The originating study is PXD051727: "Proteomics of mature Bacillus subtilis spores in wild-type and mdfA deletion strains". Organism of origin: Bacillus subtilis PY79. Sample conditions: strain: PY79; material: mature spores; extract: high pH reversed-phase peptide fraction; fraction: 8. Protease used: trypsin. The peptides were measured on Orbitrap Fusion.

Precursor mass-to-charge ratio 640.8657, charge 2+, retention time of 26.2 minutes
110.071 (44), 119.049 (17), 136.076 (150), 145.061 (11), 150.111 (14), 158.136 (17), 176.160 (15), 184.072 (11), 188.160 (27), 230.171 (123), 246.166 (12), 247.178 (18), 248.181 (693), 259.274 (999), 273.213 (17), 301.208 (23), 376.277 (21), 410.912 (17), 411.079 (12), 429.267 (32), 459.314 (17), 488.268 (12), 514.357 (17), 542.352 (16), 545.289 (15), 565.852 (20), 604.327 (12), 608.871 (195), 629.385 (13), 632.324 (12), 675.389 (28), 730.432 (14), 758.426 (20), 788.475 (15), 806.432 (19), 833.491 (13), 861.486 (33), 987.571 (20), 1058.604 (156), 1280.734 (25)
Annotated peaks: {"whole tag": 230.171, "a1": 273.213, "b1": 301.208, "y1": 376.277, "b2": 429.267, "y2-CH4SO": 459.314, "a3": 514.357, "b3": 542.352, "parent-CH4SO++": 608.871, "b4": 629.385, "y4-CH4SO": 675.389, "a5": 730.432, "b5": 758.426, "y5-CH4SO": 788.475, "parent": 1280.734}
Ranked matches: {"[TMT6plex]-AQISEM[Oxidation]K[TMT6plex]": "very likely"}
Mods: a TMT 6/10/11-plex tag on the N-terminus, oxidation on M6 and a TMT 6/10/11-plex tag on K7 | Molecular formula: C49[13C]8H99N11[15N]2O17S | Calculated mass: 1279.7212 Da | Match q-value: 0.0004 | From protein: Phosphoglycerate kinase (pgk, P40924) | Organism: Bacillus subtilis | Observed mass: 1279.717 Da | Order not fixed by the main ion series: none